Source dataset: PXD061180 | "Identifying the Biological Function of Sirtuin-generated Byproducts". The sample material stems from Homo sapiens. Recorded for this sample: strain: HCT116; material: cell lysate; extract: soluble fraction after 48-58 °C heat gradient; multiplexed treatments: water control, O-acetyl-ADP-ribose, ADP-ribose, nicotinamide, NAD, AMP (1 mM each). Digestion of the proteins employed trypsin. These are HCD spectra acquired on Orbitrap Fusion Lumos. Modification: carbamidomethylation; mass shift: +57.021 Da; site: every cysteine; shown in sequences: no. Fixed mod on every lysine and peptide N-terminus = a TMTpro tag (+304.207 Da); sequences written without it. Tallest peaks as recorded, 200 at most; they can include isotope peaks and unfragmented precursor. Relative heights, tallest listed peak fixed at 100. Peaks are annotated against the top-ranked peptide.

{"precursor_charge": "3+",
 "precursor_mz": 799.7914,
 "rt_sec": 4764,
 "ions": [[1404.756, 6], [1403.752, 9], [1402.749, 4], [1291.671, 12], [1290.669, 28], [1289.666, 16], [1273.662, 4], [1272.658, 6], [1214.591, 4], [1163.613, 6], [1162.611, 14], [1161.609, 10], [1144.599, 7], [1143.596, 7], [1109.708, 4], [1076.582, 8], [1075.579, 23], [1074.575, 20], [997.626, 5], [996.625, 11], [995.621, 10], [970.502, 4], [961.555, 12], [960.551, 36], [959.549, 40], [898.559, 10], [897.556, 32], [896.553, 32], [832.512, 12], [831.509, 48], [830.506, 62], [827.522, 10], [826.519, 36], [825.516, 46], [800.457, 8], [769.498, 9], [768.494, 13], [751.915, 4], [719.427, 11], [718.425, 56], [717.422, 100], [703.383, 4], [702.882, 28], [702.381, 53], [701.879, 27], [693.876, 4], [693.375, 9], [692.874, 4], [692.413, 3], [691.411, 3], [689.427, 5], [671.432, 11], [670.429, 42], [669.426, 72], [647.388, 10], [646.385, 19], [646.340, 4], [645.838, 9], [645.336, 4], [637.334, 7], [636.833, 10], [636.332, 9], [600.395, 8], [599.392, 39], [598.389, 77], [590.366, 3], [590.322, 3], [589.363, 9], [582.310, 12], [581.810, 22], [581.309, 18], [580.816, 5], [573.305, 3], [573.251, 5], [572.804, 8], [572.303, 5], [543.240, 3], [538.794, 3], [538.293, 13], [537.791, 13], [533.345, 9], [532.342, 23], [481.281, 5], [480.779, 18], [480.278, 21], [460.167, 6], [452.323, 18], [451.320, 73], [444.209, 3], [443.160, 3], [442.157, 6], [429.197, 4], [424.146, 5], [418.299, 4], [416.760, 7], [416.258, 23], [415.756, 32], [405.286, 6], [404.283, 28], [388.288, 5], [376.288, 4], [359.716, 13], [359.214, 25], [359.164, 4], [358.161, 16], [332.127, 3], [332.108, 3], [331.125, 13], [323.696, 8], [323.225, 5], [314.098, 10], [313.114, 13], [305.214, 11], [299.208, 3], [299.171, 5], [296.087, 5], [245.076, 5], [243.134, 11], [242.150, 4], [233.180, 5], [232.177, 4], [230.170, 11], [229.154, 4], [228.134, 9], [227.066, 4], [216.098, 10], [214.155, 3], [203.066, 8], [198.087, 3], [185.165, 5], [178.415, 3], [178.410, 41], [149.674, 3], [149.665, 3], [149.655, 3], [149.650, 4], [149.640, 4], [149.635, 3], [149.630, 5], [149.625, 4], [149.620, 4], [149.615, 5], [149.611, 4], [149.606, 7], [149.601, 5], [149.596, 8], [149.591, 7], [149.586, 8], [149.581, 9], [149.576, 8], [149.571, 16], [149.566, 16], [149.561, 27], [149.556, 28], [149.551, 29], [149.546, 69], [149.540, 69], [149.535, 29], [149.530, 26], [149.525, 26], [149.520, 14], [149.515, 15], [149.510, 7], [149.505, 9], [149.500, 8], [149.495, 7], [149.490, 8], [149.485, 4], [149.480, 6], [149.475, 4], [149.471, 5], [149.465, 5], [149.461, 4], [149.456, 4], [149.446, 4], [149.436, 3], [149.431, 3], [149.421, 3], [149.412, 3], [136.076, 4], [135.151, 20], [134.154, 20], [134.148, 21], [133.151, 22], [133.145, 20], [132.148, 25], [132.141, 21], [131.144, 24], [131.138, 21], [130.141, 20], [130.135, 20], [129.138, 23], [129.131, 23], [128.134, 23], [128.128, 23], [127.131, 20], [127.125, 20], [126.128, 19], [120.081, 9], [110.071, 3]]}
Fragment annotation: y1 at 451.320, y2 at 598.389, y3 at 669.426, y4 at 768.494, y5 at 825.516, y6 at 896.553, y7 at 995.621, b1 at 404.283, b2 at 532.342, b3 at 589.363, b4 at 646.385, b5 at 717.422, b6 at 830.506, b7 at 959.549, b8 at 1074.575, b9 at 1161.609, b10 at 1289.666, b11 at 1402.749, b9-18 at 1143.596, a1 at 376.288, a5 at 689.427, int VAG at 228.134, int GAL at 242.150, int GGAL at 299.171, int DSQ-18 at 313.114, int EDS-18 at 314.098, int DSQ at 331.125, int EDS at 332.108, int LED at 358.161, int ALED at 429.197, int DSQL at 444.209, int EDSQ at 460.167, imm. F at 120.081, whole tag at 305.214, reporter ion at 126.128, reporter ion at 127.125, reporter ion at 127.131, reporter ion at 128.128, reporter ion at 128.134, reporter ion at 129.131, reporter ion at 129.138, reporter ion at 130.135, reporter ion at 130.141, reporter ion at 131.138, reporter ion at 131.144, reporter ion at 132.141, reporter ion at 132.148, reporter ion at 133.145, reporter ion at 133.151, reporter ion at 134.148, reporter ion at 134.154, reporter ion at 135.151, int DSQ iso1 at 332.127, int LED iso1 at 359.164, b1 iso1 at 405.286, y1 iso1 at 452.323, b2 iso1 at 533.345, b3 iso1 at 590.366, y2 iso1 at 599.392, y2 iso2 at 600.395, b4 iso1 at 647.388, y3 iso1 at 670.429, y3 iso2 at 671.432, b5 iso1 at 718.425, b5 iso2 at 719.427, y4 iso1 at 769.498, y5 iso1 at 826.519, y5 iso2 at 827.522, b6 iso1 at 831.509, b6 iso2 at 832.512, y6 iso1 at 897.556, y6 iso2 at 898.559, b7 iso1 at 960.551, b7 iso2 at 961.555, y7 iso1 at 996.625, y7 iso2 at 997.626, b8 iso1 at 1075.579, b8 iso2 at 1076.582, b9-18 iso1 at 1144.599, b9 iso1 at 1162.611, b9 iso2 at 1163.613
Potential peptides: {"VQGGALEDSQLVAGVAFK": 0.99}
Mods: only the fixed ones
Chemical formula: C95[13C]14H179N23[15N]4O32
Explained intensity: 57%
Bond coverage: 17 of 17
From protein: T-complex protein 1 subunit eta (CCT7, Q99832)
Organism: Homo sapiens
Measured neutral mass: 2396.352 Da
Order taken from the database: none